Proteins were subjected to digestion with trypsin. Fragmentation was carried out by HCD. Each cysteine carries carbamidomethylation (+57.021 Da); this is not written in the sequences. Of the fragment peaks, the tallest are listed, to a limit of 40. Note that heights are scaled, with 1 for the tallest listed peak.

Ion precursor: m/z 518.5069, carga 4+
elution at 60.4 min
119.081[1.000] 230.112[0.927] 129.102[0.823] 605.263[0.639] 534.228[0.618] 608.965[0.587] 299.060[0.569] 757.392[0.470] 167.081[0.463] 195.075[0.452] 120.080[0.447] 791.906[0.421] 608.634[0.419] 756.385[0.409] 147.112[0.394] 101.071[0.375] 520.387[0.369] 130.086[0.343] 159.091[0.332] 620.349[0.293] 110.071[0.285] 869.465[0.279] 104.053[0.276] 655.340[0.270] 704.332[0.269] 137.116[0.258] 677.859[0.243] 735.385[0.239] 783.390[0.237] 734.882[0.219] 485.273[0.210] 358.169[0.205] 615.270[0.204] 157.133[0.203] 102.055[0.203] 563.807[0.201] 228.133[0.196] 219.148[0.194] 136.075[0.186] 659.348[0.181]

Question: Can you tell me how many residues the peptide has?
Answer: Residue count: 17.

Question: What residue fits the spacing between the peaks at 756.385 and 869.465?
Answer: A difference of 113.080 is observed; it matches leucine or isoleucine (L/I), residue mass 113.084.

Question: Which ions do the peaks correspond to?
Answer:
- 147.11: y1 +K
- 655.34: y5
- 756.39: y6 +T
- 869.47: y7 +L
- 563.81: y9^2 +EK
- 620.35: y10^2 +L
- 677.86: y11^2 +D
- 734.88: y12^2 +N
- 791.91: y13^2 +N
- 230.11: b2 +TQ
- 358.17: b3 +Q
- 129.10: y1-H2O
- 130.09: y1-NH3
- 783.39: y13-NH3^2
- 101.07: imm(Q)
- 102.06: imm(E)
- 104.05: imm(M)
- 110.07: imm(H)
- 735.39: y12^2+i

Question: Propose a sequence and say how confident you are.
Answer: TQQMNNDLEKLTHELEK
Chance of being right: 99%

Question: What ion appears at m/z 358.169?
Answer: m/z 358.169 is b3: the first 3 residues (TQQ), charge 1+.

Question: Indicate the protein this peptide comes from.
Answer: Girdin (CCDC88A, Q3V6T2), residues 918 to 934.